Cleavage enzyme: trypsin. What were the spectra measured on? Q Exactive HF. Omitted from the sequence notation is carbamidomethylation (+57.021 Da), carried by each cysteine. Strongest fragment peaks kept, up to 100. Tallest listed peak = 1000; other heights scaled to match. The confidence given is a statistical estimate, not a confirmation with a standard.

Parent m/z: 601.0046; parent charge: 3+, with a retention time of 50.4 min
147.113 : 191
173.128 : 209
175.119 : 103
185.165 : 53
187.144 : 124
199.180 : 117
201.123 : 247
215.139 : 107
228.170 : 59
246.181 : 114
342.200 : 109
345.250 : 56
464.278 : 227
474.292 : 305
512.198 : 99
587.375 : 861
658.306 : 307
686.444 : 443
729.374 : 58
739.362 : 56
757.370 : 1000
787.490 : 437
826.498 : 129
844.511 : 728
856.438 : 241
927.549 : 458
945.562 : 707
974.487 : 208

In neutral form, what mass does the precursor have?
Using (m/z − 1.00728) × 3, the mass is 1799.992 Da.

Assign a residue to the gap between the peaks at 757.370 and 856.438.
Spacing 99.068 -> valine (V), residue mass 99.068.

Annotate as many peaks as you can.
| m/z | ion |
|---|---|
| 147.113 | y1 |
| 246.181 | y2 |
| 345.250 | y3 |
| 173.128 | y3^2+ |
| 474.292 | y4 |
| 587.375 | y5 |
| 686.444 | y6 |
| 787.490 | y7 |
| 844.511 | y8 |
| 945.562 | y9 |
| 228.170 | b2 |
| 658.306 | b6 |
| 757.370 | b7 |
| 856.438 | b8 |
| 826.498 | y8-H2O |
| 927.549 | y9-H2O |
| 464.278 | y9-H2O^2+ |
| 739.362 | b7-H2O |
| 729.374 | a7 |
| 201.123 | internal VT |
| 342.200 | internal VIE |

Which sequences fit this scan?
VKEEDGVVTGTVIEVVK [99%]

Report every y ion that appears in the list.
y1, y2, y3, y4, y5, y6, y7, y8 and y9.

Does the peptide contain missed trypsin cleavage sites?
Yes, 1: after K2.

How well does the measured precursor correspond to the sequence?
Theoretical m/z = 601.0033, thus error = +2.2 ppm.